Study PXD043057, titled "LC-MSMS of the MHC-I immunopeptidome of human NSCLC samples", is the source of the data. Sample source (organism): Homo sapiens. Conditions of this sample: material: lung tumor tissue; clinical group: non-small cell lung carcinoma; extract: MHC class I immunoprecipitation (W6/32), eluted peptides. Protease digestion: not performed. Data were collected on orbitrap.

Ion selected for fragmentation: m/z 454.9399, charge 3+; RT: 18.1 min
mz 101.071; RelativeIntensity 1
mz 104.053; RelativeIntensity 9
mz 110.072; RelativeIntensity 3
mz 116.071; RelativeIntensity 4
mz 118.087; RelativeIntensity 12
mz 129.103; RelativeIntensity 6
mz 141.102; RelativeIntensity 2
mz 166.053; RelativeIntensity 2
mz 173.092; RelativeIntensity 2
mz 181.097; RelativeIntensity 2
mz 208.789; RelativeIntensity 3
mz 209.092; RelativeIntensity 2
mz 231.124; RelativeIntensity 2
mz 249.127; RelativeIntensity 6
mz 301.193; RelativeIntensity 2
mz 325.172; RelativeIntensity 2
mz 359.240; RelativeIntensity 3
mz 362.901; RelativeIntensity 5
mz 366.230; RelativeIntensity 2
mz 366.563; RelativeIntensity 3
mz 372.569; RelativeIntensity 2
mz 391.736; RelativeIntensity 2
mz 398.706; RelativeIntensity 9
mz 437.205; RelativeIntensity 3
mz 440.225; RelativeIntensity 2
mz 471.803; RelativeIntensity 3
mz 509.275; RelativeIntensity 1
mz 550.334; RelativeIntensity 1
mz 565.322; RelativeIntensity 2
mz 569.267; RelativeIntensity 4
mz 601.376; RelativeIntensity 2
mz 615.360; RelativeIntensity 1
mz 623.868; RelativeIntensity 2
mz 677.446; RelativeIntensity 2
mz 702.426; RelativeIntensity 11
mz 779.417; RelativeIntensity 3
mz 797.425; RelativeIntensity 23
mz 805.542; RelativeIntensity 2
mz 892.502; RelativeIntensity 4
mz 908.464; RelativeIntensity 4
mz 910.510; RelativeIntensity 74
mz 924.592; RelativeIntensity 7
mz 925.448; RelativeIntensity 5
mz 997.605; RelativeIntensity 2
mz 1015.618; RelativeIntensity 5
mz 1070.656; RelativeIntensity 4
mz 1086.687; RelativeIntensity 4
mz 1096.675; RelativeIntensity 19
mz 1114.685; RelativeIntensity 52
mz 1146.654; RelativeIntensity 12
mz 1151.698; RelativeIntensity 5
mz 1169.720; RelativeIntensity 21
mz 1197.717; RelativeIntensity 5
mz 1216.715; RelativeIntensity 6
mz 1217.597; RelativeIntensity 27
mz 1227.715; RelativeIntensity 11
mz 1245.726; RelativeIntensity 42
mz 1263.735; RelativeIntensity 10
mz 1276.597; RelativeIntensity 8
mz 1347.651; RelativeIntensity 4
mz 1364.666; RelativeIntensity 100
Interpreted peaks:
y1: 118.087
y2: 249.127
y11: 1263.735
b6: 677.446
b7: 805.542
b8^2: 471.803
b10: 1114.685
b11: 1245.726
b8-H2O: 924.592
b10-H2O: 1096.675
b11-H2O: 1227.715
a10: 1086.687
immonium M: 104.053
immonium H: 110.072
Possible peptides: {"VPRKPVKHTAMV": "confident"}
Molecular formula: C61H107N19O14S
Matched intensity: 31%
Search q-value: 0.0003
Taxon: Homo sapiens
Observed mass: 1361.798 Da
Order taken from the database: P2-V6, T9-A10